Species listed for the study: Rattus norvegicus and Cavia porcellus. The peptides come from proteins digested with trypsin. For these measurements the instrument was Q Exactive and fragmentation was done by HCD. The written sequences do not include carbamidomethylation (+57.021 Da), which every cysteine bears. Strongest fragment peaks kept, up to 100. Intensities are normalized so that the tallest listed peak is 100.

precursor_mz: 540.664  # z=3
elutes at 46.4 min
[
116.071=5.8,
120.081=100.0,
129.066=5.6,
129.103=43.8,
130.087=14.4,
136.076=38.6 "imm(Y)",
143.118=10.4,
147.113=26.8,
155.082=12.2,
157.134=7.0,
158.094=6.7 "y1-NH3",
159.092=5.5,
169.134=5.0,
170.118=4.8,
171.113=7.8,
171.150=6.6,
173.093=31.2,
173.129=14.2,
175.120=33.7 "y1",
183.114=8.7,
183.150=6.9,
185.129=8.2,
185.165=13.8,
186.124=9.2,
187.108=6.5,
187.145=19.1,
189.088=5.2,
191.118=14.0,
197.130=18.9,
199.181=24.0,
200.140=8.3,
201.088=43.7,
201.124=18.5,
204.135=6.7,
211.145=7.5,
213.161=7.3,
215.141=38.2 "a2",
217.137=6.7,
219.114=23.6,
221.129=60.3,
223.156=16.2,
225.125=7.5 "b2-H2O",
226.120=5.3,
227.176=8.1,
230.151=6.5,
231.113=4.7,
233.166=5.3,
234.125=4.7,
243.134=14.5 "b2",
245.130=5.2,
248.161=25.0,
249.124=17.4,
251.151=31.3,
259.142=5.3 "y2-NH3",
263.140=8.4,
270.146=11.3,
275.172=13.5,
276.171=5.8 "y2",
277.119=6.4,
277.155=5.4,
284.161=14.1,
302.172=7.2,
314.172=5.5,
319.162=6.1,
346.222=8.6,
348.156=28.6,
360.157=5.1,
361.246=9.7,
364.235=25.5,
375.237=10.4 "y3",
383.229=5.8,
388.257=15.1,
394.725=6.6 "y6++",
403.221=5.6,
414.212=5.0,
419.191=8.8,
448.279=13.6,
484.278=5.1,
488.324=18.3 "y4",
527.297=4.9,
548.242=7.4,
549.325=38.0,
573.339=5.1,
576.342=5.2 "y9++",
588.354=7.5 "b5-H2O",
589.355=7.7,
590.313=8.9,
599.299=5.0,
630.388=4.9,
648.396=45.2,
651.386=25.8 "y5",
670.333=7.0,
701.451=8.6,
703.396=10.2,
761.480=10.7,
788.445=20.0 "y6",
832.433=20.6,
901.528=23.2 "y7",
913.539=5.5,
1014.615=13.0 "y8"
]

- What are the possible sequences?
  ELLLHLIHYLVTR [very strong]